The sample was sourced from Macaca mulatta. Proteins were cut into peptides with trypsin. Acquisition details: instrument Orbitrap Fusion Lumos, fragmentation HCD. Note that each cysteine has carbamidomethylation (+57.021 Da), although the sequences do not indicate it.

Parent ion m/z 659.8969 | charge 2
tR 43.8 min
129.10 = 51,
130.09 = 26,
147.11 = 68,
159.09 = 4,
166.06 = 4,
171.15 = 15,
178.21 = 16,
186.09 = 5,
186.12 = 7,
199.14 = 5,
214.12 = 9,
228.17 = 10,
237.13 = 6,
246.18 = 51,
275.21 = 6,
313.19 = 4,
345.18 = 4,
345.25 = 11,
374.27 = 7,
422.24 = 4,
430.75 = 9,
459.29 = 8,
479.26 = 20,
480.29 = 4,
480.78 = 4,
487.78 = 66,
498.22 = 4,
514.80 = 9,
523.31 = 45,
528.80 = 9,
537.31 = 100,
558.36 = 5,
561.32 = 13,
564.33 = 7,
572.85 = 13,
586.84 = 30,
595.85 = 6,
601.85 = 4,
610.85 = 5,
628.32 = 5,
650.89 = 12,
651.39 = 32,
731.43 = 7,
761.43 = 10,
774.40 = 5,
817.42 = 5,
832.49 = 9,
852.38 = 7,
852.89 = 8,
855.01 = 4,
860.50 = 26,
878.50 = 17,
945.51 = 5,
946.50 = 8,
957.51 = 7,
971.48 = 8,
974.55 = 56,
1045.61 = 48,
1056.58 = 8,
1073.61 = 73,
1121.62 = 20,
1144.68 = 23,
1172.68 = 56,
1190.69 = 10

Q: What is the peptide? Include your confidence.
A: KTDRFLVNVVK
Probability: 0.99

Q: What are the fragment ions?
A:
y(1): 147.11
y(2): 246.18
y(3): 345.25
y(4): 459.29
y(5): 558.36
y(10): 1190.69
y(10)(2+): 595.85
b(3): 345.18
b(6): 761.43
b(7): 860.50
b(7)(2+): 430.75
b(8): 974.55
b(8)(2+): 487.78
b(9): 1073.61
b(9)(2+): 537.31
b(10): 1172.68
b(10)(2+): 586.84
y(1)-18: 129.10
y(1)-17: 130.09
y(2)-18: 228.17
b(7)-17(2+): 422.24
b(8)-17: 957.51
b(8)-17(2+): 479.26
b(9)-17: 1056.58
b(9)-17(2+): 528.80
a(9): 1045.61
a(10): 1144.68
p-18(2+): 650.89
p-17(2+): 651.39
VN-28 internal: 186.12
VN internal: 214.12
VNV internal: 313.19
Apparently also in the isolation window: VVDKFLEDVKK [z=2] - b(2) 199.14, y(2) 275.21, y(3) 374.27, y(6) 731.43, y(7) 878.50, y(9) 1121.62